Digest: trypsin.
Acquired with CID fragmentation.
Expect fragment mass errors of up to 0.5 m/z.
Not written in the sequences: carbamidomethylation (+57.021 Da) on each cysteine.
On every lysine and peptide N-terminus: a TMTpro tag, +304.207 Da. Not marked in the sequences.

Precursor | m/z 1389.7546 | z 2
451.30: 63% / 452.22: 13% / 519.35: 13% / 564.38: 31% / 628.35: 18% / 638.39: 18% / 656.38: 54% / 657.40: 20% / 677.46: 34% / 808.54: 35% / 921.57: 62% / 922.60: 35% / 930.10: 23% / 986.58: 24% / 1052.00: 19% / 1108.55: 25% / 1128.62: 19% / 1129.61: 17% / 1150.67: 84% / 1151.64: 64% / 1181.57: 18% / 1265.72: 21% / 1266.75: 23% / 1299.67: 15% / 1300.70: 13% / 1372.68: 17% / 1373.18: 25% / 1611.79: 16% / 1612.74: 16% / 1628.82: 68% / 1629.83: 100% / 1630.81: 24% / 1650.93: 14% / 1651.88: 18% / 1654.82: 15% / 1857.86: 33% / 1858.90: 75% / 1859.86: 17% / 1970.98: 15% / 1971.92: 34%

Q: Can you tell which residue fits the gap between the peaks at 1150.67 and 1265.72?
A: Observed 115.05, residue mass 115.03, matched to aspartate (D).

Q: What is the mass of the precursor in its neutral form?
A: 2777.495 Da; that is (m/z − 1.00728) times 2.

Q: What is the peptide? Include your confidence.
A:
  ITHPNFNGNTLDNDIMLIK (prob. 99%)

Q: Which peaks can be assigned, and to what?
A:
y1 451.30
y1 13C 452.22
b2 519.35
y2 564.38
a3 628.35
b3-18 638.39
b3 656.38
b3 13C 657.40
y3 677.46
y4 808.54
y5 921.57
y5 13C 922.60
a6 986.58
b16(2+) 1052.00
b17(2+) 1108.55
b7 1128.62
b7 13C 1129.61
y7 1150.67
y7 13C 1151.64
y18(2+) 1181.57
y8 1265.72
b9 1299.67
b9 13C 1300.70
a10 1372.68
b12-17 1611.79
b12-17 13C 1612.74
b12 1628.82
y12 1650.93
y12 13C 1651.88
b14 1857.86
b15 1970.98